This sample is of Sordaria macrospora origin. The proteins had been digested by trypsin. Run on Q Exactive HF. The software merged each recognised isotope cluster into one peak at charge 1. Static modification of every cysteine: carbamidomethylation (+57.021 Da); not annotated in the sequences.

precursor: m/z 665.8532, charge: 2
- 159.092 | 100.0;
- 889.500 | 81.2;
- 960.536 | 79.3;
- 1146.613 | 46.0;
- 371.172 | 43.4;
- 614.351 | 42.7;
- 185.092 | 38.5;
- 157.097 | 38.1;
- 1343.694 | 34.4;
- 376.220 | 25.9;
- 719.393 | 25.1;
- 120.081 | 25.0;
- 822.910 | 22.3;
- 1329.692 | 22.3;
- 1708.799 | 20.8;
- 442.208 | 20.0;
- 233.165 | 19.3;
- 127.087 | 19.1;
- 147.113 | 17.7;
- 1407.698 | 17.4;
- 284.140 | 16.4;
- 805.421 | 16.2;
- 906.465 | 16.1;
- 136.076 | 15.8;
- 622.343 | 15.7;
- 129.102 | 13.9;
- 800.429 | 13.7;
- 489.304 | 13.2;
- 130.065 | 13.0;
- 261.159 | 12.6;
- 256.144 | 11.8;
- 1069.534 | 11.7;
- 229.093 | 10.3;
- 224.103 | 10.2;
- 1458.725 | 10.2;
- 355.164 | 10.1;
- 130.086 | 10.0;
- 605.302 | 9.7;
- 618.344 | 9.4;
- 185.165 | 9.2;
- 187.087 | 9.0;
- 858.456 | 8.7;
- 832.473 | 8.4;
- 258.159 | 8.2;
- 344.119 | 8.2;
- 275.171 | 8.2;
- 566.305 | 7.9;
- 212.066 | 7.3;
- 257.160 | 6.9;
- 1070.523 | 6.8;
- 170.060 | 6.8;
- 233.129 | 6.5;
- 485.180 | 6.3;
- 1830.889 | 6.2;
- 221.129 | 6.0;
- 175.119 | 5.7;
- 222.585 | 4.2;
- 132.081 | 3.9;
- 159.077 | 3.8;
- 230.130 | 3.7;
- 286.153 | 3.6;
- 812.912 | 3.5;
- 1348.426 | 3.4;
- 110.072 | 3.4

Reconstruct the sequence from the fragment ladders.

The neutral mass of the precursor (m/z 665.8532, 2+) is 1329.692 Da.

The y ions, taken from the C-terminus, build up from water plus a proton (19.018):
y1 147.113: +128.095 = K
y2 275.171: +128.058 = Q
y3 376.220: +101.049 = T
y4 489.304: +113.084 = L/I
y5 618.344: +129.040 = E
y6 719.393: +101.049 = T
y7 832.473: +113.080 = L/I
y8 889.500: +57.027 = G
y9 960.536: +71.036 = A
y10 1146.613: +186.077 = W
How far from the last y ion to MH+? 184.09 = perhaps P + S (order unknown)

b series, N-terminal end first, starting from the mass of a proton (1.007):
b2 185.092: +184.085 = perhaps P + S (order unknown)
b3 371.172: +186.080 = W
b4 442.208: +71.036 = A

That gives [184.085]WAGLTELTQK; these steps do not settle the rest. L stands for leucine or isoleucine, which have the same mass.

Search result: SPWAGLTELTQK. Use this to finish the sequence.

184.085 = SP (calculated 184.085)
The peptide's calculated mass is 1329.693 Da.

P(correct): 99%
Labelled peaks:
- 147.11: y1 +K
- 275.17: y2 +Q
- 376.22: y3 +T
- 489.30: y4 +L
- 618.34: y5 +E
- 719.39: y6 +T
- 832.47: y7 +L
- 889.50: y8 +G
- 960.54: y9 +A
- 1146.61: y10 +W
- 622.34: y11++ +P
- 185.09: b2 +SP
- 371.17: b3 +W
- 442.21: b4 +A
- 129.10: y1-H2O
- 130.09: y1-NH3
- 257.16: y2-H2O
- 157.10: a2
- 256.14: int. PW-CO
- 284.14: int. PW
- 159.09: imm. W